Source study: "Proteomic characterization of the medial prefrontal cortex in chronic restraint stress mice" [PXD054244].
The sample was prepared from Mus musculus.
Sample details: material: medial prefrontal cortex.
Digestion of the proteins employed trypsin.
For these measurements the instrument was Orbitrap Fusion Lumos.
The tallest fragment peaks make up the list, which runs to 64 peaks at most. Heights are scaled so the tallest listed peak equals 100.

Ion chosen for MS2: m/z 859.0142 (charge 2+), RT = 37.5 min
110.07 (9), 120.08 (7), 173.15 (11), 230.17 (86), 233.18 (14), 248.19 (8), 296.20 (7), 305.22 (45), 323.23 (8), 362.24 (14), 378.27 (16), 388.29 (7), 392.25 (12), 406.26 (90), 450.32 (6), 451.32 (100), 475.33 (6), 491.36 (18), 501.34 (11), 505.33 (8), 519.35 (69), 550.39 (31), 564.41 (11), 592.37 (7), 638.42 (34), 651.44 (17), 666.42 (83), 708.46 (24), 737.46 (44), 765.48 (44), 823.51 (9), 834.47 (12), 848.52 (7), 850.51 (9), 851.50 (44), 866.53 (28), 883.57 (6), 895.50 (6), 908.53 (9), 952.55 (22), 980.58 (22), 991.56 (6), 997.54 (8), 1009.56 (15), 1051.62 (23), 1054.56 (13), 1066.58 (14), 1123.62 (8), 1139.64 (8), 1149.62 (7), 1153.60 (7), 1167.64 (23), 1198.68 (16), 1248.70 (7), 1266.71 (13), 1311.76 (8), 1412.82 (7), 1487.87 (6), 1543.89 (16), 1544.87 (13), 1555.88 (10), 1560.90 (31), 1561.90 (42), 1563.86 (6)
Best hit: [TMTpro]-TLFANTGGTVK[TMTpro]
Chance of being right: 99%
Modifications: a TMTpro tag on the N-terminus and a TMTpro tag on K11
Chemical formula: C65[13C]14H131N15[15N]4O22
Calculated monoisotopic mass: 1716.0067 Da
Precursor mass error: +4.2 ppm
Cleavages seen: 10 of 10
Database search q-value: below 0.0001
Source protein: Polypyrimidine tract-binding protein 2 (Ptbp2, Q91Z31)
Location: 473-483
Protein's organism: Mus musculus
Precursor neutral mass: 1716.014 Da
Stretches of unproven order: none
Labelled peaks:
110.07 9 n/a
120.08 7 imm. F
173.15 11 n/a
230.17 86 n/a
233.18 14 n/a
248.19 8 n/a
296.20 7 n/a
305.22 45 cleaved tag
323.23 8 n/a
362.24 14 n/a
378.27 16 a1
388.29 7 n/a
392.25 12 n/a
406.26 90 b1
450.32 6 n/a
451.32 100 y1
475.33 6 n/a
491.36 18 a2
501.34 11 b2-18
505.33 8 n/a
519.35 69 b2
550.39 31 y2
564.41 11 n/a
592.37 7 n/a
638.42 34 a3
651.44 17 y3
666.42 83 b3
708.46 24 y4
737.46 44 b4
765.48 44 y5
823.51 9 n/a
834.47 12 b5-17
848.52 7 y6-18
850.51 9 prec-17^2+
851.50 44 b5
866.53 28 y6
883.57 6 n/a
895.50 6 n/a
908.53 9 n/a
952.55 22 b6
980.58 22 y7
991.56 6 b7-18
997.54 8 n/a
1009.56 15 b7
1051.62 23 y8
1054.56 13 n/a
1066.58 14 b8
1123.62 8 n/a
1139.64 8 a9
1149.62 7 b9-18
1153.60 7 n/a
1167.64 23 b9
1198.68 16 y9
1248.70 7 b10-18
1266.71 13 b10
1311.76 8 y10
1412.82 7 n/a
1487.87 6 n/a
1543.89 16 n/a
1544.87 13 n/a
1555.88 10 n/a
1560.90 31 n/a
1561.90 42 n/a
1563.86 6 n/a